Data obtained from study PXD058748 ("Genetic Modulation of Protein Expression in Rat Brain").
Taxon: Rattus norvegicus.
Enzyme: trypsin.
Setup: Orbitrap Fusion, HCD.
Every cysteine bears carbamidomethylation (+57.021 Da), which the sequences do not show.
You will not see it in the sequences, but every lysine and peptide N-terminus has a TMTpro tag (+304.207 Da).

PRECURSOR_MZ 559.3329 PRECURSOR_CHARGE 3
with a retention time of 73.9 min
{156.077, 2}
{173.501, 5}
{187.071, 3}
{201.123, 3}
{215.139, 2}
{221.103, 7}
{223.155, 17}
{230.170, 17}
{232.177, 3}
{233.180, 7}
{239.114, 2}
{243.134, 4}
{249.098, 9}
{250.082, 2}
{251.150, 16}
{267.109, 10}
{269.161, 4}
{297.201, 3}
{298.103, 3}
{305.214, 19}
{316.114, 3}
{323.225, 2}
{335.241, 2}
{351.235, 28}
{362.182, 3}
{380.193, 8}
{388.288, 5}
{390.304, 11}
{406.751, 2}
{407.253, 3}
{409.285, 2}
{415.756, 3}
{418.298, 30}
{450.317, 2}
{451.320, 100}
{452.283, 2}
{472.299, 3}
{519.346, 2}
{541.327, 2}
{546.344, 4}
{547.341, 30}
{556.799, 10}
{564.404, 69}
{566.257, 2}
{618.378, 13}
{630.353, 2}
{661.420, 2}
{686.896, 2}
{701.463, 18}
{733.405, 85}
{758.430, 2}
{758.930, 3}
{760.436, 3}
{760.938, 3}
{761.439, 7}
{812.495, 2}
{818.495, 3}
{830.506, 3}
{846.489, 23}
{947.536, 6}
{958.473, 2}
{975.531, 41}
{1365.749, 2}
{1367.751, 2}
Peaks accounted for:
* 451.320 = y1 +K
* 564.404 = y2 +L
* 701.463 = y3 +H
* 351.235 = y3^2
* 830.506 = y4 +E
* 415.756 = y4^2
* 472.299 = y5^2 +L
* 418.298 = b1 +I
* 547.341 = b2 +E
* 618.378 = b3 +A
* 733.405 = b4 +D
* 846.489 = b5 +L
* 975.531 = b6 +E
* 556.799 = b7^2 +H
* 812.495 = y4-H2O
* 406.751 = y4-H2O^2
* 390.304 = a1
* 519.346 = a2
* 818.495 = a5
* 947.536 = a6
* 187.071 = int AD
* 215.139 = int LE-CO
* 223.155 = int HL-CO
* 239.114 = int EH-CO
* 243.134 = int LE
* 249.098 = int EH-H2O
* 251.150 = int HL
* 267.109 = int EH
* 298.103 = int EAD-H2O
* 316.114 = int EAD
* 362.182 = int LEH-H2O
* 380.193 = int LEH
* 305.214 = tag ion
Peptide matches:
1. IEADLEHLK	0.99
Formula: C63[13C]14H128N14[15N]4O22
Backbone bonds with an ion: 8 of 8
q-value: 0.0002
From protein: Rho guanine nucleotide exchange factor 12 (Arhgef12, Q5BMA6)
Residues: 1512-1520
Species: Rattus norvegicus
Measured neutral mass: 1674.977 Da
Residues the ladder does not order: none